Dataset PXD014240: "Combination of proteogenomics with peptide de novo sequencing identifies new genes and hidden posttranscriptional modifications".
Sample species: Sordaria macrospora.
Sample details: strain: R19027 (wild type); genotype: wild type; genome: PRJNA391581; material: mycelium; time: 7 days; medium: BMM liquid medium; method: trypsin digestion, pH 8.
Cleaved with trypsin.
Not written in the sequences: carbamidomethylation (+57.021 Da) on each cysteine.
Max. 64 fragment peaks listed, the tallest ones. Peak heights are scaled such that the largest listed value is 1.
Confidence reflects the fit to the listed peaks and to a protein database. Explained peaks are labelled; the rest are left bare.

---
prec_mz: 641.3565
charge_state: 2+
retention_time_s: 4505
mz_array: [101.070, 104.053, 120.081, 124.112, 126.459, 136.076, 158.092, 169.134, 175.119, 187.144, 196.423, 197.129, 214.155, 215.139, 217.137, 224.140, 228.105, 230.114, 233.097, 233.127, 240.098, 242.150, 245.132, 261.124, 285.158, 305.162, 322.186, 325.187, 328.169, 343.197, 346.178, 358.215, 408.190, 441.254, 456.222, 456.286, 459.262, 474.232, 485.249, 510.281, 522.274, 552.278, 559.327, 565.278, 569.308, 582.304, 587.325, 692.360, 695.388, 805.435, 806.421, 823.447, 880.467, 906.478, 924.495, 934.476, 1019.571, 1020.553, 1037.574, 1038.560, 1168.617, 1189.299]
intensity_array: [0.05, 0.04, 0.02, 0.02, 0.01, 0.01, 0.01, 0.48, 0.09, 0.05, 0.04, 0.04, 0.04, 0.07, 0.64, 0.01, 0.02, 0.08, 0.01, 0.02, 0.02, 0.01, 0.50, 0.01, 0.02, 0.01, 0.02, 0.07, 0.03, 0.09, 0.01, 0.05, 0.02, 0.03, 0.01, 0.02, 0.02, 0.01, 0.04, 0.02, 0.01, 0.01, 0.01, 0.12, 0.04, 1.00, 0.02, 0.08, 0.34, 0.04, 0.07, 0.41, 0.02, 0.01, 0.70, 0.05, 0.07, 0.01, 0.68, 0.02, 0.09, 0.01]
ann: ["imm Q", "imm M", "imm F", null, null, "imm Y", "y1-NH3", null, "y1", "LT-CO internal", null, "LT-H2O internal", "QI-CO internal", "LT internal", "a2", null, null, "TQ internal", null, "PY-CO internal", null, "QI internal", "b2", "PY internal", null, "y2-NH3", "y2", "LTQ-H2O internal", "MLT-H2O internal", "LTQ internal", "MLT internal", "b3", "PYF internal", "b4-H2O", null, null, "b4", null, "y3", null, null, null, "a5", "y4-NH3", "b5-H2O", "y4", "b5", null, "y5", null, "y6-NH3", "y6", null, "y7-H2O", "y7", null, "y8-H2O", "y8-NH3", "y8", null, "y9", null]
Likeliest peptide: LMLTQIPYFR
Est. probability: 0.99
Modifications: none
Chemical formula: C61H96N14O14S
Matched intensity: 86%
Bonds covered: 9 of 9
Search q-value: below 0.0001
Source protein: Zinc finger ZPR1-type domain-containing protein (SMACR_06257, A0A8S8ZHM8)
Species: Sordaria macrospora
Observed mass: 1280.698 Da